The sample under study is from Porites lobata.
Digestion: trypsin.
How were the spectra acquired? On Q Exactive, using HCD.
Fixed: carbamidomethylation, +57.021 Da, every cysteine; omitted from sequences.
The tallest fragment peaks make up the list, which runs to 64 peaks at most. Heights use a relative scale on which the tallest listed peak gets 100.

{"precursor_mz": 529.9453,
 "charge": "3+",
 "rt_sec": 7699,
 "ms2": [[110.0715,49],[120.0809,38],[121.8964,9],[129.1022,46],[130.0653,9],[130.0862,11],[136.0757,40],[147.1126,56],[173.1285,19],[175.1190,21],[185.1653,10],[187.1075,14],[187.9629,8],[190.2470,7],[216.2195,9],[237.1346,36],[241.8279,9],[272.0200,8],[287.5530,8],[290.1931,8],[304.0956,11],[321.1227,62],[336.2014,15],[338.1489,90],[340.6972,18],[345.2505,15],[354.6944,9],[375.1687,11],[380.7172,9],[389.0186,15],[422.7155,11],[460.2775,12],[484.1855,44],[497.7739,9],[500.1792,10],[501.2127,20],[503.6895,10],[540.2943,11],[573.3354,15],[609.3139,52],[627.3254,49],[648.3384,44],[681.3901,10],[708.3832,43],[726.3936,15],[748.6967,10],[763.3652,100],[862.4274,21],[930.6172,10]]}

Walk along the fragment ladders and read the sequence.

Charge 3+ and m/z 529.9453 put the neutral mass of the precursor at 1586.814 Da.

Reading the y ions from the C-terminus, with water plus a proton (19.018) as the start:
y1 147.1126: +128.0948 = K
y3 345.2505: +198.1379 = maybe V + V
y4 460.2775: +115.0270 = D
y6 648.3384: +188.0609 = a gap consistent with G + M, or S + T
y7 763.3652: +115.0268 = D
y8 862.4274: +99.0622 = V
Spacing between the final y ion and MH+: 725.39 = residues left unassigned

b ladder, read from the N-terminal end, beginning with a proton (1.007):
b2 237.1346: +236.1273 = a gap consistent with H + V
b3 336.2014: +99.0668 = V
b5 540.2943: +204.0929 = a gap consistent with F + G
b6 627.3254: +87.0311 = S
b7 726.3936: +99.0682 = V

Together the steps give <236.1273>V<204.0929>SVVD<188.0609>D<198.1379>K, with each open stretch written as its mass.

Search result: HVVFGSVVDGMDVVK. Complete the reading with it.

The gap of 236.1273 is HV, calculated 236.127.
The gap of 204.0929 is FG, calculated 204.090.
The gap of 188.0609 is GM, calculated 188.062.
The gap of 198.1379 is VV, calculated 198.137.
Whole peptide: calculated 1586.813 Da, measured 1586.814.

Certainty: confident
Assigned peaks: y1 147.1126, y3 345.2505, y3++ 173.1285, y4 460.2775, y6 648.3384, y7 763.3652, y8 862.4274, b2 237.1346, b3 336.2014, b5 540.2943, b6 627.3254, b7 726.3936, y1-H2O 129.1022, y1-NH3 130.0862, y8-H2O++ 422.7155, b6-H2O 609.3139, b7-H2O 708.3832, b7-H2O++ 354.6944, int SV 187.1075, int DGM 304.0956, immonium H 110.0715, immonium F 120.0809